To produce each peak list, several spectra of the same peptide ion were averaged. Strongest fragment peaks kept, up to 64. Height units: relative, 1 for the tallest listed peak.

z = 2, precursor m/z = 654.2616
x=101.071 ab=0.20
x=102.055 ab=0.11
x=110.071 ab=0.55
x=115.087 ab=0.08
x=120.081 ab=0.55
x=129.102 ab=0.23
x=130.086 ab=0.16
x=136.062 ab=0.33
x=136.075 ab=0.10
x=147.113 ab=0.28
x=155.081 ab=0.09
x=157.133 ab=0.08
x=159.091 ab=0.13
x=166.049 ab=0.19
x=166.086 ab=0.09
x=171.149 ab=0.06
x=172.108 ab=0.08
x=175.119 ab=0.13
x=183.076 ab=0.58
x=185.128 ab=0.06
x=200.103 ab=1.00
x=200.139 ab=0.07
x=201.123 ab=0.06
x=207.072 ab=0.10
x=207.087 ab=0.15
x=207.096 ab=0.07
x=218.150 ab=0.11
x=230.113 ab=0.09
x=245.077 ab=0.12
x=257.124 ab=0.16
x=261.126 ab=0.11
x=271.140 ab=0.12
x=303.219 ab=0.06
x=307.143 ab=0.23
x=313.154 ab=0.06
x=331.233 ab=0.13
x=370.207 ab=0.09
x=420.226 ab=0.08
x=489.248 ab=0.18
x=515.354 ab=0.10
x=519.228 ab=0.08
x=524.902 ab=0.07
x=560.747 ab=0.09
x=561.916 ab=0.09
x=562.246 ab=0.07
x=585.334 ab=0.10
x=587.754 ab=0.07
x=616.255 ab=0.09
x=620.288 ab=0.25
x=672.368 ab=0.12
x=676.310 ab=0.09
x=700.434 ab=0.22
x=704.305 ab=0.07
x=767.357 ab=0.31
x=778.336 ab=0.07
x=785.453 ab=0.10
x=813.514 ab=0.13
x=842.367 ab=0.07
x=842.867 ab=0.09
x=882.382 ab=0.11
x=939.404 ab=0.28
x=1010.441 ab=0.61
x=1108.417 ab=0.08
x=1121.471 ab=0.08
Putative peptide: AQAGDFMS(ph)LC(cam)K, probability 0.99
Modified residues: phosphorylation on S8 and carbamidomethylation on C10; Chemical formula: C51H83N14O20PS2; Monoisotopic mass: 1306.5087 Da; Backbone bonds with an ion: 5 of 10; Organism: Escherichia coli
Identified fragments: 200.103 -> b2, 1010.441 -> y9-H3PO4, 183.076 -> b2-NH3, 120.081 -> imm F, 767.357 -> y6-H3PO4, 147.113 -> y1, 939.404 -> y8-H3PO4, 620.288 -> y5-H3PO4, 307.143 -> y2, 129.102 -> y1-H2O, 101.071 -> imm Q, 489.248 -> y4-H3PO4, 130.086 -> y1-NH3, 257.124 -> internal-QAG, 271.140 -> b3, 882.382 -> y7-H3PO4, 172.108 -> a2, 420.226 -> y3, 1108.417 -> y9

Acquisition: The sample derives from Escherichia coli. Method used for fragmentation: HCD.